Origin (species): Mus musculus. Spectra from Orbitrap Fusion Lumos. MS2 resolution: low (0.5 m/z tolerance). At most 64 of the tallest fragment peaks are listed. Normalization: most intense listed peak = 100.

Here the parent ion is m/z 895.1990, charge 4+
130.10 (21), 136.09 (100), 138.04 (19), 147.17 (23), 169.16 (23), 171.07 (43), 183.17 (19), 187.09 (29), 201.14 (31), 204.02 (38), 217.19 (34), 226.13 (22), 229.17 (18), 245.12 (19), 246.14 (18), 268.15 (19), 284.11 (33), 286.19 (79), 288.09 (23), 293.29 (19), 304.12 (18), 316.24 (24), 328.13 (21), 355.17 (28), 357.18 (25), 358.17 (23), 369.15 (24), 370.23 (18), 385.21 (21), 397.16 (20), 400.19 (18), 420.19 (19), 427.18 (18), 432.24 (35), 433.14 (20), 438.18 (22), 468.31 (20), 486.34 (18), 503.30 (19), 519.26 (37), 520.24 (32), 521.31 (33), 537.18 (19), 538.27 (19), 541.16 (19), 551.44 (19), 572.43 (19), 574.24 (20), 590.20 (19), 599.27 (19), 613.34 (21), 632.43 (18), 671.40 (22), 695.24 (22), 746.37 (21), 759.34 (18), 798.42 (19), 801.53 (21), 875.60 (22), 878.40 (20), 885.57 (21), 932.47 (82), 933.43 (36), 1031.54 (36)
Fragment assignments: nothing assigned
Candidates, best first: no reliable match